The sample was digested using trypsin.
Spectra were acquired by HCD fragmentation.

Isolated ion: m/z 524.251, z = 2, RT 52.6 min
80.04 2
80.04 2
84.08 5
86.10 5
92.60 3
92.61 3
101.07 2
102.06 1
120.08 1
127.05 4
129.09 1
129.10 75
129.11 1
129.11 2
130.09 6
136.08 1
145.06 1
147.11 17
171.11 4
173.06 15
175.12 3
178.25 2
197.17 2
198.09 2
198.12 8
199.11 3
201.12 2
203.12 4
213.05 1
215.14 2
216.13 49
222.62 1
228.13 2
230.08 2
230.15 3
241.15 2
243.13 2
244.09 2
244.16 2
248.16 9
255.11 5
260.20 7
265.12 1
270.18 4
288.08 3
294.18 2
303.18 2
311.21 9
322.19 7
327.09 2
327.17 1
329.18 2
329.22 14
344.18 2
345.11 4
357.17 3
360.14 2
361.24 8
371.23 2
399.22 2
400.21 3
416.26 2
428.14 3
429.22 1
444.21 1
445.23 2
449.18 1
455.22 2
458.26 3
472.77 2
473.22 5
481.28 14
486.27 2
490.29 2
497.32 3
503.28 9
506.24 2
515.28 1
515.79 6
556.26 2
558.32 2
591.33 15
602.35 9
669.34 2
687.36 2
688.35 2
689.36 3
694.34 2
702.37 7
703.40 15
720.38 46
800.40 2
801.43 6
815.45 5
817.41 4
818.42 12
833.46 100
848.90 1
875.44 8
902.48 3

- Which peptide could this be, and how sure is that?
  {"GN(deam)GDTVNEIK": 0.98}

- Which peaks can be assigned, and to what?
  immonium K-NH3 84.08; immonium L/I 86.10; immonium E 102.06; y1-H2O 129.10; y1-NH3 130.09; a2 145.06; y1 147.11; b2 173.06; b3-NH3 213.05; b3 230.08; y2 260.20; b4-H2O 327.09; b4 345.11; y3-H2O 371.23; b5-H2O 428.14; y8-H2O++ 429.22; y4 503.28; y5 602.35; y6 703.40; y7 818.42; y8 875.44

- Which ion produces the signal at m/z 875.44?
  Ion y8 is the peak at m/z 875.44: the last 8 residues (GDTVNEIK), charge 1+.

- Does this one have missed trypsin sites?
  No missed sites.